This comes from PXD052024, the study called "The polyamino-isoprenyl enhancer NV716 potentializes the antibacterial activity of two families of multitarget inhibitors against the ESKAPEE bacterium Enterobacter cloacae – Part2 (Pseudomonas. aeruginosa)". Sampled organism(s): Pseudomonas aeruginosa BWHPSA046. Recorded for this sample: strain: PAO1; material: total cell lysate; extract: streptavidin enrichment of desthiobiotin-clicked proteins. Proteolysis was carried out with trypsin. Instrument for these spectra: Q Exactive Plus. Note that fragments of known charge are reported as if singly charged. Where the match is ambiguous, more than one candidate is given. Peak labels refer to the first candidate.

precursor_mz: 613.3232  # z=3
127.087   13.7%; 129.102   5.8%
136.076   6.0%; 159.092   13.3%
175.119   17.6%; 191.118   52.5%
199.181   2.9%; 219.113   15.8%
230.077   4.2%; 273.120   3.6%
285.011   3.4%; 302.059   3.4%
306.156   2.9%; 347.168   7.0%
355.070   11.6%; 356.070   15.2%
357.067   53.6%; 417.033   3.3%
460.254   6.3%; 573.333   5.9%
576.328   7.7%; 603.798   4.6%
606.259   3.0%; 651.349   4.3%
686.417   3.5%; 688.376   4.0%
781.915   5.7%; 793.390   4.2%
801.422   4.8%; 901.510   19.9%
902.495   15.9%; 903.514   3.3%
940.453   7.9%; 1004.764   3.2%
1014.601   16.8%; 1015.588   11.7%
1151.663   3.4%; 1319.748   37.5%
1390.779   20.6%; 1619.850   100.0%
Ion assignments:
1619.850 y16
191.118 a2
1319.748 y12
1390.779 y13
901.510 y8
175.119 y1
1014.601 y9
219.113 b2
576.328 y10++
347.168 y3
460.254 y4
573.333 y5
781.915 y15++
801.422 y16-H2O++
230.077 internal GGD
273.120 y2-NH3
686.417 y6
1151.663 y10
306.156 internal PAH
Candidates:
* AFGGDAPAHLSQLLIGDR, probability 99%
Elemental formula: C81H128N24O25 | Precursor error: -0.3 ppm | Intensity explained: 63% | Bonds covered: 12 of 17 | Measured neutral mass: 1836.948 Da | Residues whose order the peaks leave open: A1-F2, G4-D5, P7-A8, S11-Q12, G16-D17